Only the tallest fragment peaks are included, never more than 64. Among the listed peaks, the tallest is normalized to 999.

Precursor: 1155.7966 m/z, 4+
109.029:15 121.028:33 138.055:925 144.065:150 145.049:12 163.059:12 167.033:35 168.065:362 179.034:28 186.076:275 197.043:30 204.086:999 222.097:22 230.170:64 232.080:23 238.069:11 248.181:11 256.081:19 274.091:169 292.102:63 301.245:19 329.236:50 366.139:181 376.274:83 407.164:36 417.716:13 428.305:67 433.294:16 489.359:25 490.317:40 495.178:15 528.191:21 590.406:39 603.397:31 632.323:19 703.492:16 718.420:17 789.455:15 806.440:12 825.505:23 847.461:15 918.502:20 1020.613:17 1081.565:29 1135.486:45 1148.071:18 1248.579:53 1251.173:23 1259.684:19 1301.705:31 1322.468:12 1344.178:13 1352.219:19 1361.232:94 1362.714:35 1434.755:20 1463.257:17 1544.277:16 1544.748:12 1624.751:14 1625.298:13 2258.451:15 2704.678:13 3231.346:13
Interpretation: [TMT6plex]-VVPGSGVLNGTQVYAEDLGGK[TMT6plex], glycosylated (about 2102 Da of glycan, composition uncertain)
Est. probability: 0.90
Observed mass: 4619.157 Da
Marked peaks:
109.029 15 unassigned
121.028 33 unassigned
138.055 925 HexNAc fragment
144.065 150 HexNAc fragment
145.049 12 unassigned
163.059 12 unassigned
167.033 35 unassigned
168.065 362 HexNAc-2H2O
179.034 28 unassigned
186.076 275 HexNAc-H2O
197.043 30 unassigned
204.086 999 HexNAc
222.097 22 unassigned
230.170 64 tag ion
232.080 23 unassigned
238.069 11 unassigned
248.181 11 unassigned
256.081 19 unassigned
274.091 169 unassigned
292.102 63 unassigned
301.245 19 a1
329.236 50 b1
366.139 181 HexHexNAc
376.274 83 y1
407.164 36 unassigned
417.716 13 unassigned
428.305 67 b2
433.294 16 y2
489.359 25 unassigned
490.317 40 y3
495.178 15 unassigned
528.191 21 Hex2HexNAc
590.406 39 unassigned
603.397 31 y4
632.323 19 unassigned
703.492 16 unassigned
718.420 17 y5
789.455 15 unassigned
806.440 12 unassigned
825.505 23 b7
847.461 15 y6
918.502 20 y7
1020.613 17 unassigned
1081.565 29 y8
1135.486 45 unassigned
1148.071 18 unassigned
1248.579 53 unassigned
1251.173 23 unassigned
1259.684 19 Y0²⁺
1301.705 31 unassigned
1322.468 12 unassigned
1344.178 13 unassigned
1352.219 19 unassigned
1361.232 94 Y1²⁺
1362.714 35 unassigned
1434.755 20 unassigned
1463.257 17 unassigned
1544.277 16 unassigned
1544.748 12 unassigned
1624.751 14 unassigned
1625.298 13 unassigned
2258.451 15 unassigned
2704.678 13 unassigned
3231.346 13 unassigned

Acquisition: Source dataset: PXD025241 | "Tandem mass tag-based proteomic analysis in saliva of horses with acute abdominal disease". Taxon: Equus caballus. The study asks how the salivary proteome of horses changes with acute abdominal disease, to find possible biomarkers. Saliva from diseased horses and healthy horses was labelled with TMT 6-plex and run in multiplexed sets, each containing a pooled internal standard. Recorded for this sample: material: saliva; mixed conditions: acute abdominal disease and healthy horses with pooled internal standard. The digest was prepared with trypsin. The instrument in this experiment was Q Exactive Plus.